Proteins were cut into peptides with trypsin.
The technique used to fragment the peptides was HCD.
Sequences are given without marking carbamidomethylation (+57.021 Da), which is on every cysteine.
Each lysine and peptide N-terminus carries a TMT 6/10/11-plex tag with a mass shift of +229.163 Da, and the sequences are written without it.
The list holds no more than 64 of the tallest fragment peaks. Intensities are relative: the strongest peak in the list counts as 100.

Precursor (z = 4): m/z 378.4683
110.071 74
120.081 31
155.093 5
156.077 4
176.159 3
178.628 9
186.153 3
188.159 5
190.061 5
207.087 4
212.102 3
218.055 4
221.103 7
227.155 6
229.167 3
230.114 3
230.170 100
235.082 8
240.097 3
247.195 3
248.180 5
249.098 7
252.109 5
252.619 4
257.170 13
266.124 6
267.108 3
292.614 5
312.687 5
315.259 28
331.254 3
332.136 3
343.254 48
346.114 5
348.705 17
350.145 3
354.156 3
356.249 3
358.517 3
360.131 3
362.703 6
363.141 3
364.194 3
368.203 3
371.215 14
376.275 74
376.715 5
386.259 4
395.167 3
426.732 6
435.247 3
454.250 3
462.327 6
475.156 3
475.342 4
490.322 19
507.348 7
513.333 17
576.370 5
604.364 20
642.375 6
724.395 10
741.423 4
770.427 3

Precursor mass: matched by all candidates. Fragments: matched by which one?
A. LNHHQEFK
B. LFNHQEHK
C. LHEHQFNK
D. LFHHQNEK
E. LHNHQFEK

(B)

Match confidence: 99%
What each peak is: 230.170 tag ion, 110.071 imm. H, 376.275 y1, 343.254 b1, 120.081 imm. F, 315.259 a1, 604.364 b3, 490.322 b2, 513.333 y2, 371.215 b4 2+, 257.170 y2 2+, 724.395 b4-NH3, 249.098 int EH-H2O, 362.703 b4-NH3 2+, 426.732 b5-NH3 2+, 642.375 y3, 462.327 a2, 266.124 int HQ, 252.109 int NH, 576.370 a3, 376.715 y4-H2O 2+, 312.687 y3-H2O 2+, 741.423 b4, 435.247 b5 2+, 395.167 int HQE, 454.250 y5 2+, 267.108 int EH, 770.427 y4